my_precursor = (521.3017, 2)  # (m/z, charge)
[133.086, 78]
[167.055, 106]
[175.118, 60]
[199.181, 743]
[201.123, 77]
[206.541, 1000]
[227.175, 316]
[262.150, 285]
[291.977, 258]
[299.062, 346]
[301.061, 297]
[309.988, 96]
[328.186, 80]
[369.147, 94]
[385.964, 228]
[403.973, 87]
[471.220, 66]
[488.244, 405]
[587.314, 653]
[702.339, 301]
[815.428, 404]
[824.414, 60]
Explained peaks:
175.12 → y1+
262.15 → y2+
488.24 → y4+
587.31 → y5+
702.34 → y6+
815.43 → y7+
227.18 → b2+
471.22 → y4-NH3+
199.18 → a2+
328.19 → int. LDV
Proposed sequence: LLLDVPESR
Conf.: very high, 99%
Alternative assignments: n/a
Modifications: none | Chemical formula: C46H80N12O15 | Calculated monoisotopic mass: 1040.5866 Da | Precursor mass error: +2.1 ppm | Share of listed intensity explained: 55% | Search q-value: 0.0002 | Protein match: glycogen phosphorylase (PF1535, Q8U0Q0) | Protein positions: 59-67 | Species: Pyrococcus furiosus | Precursor neutral mass: 1040.589 Da

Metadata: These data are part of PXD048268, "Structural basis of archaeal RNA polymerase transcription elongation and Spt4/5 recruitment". This sample is of Pyrococcus furiosus origin. The sample: strain: HisOnly; material: His-tag affinity eluate from cell lysate; genotype: plasmid expressing 6xHis-tag only; treatment: pulldown bait: His-tag only (control); time: 12 hours growth; medium: half-strength SME with yeast extract, peptone, pyruvate; setting: 95 °C, anaerobic. The enzyme used for digestion was trypsin. Instrument = Q Exactive HF.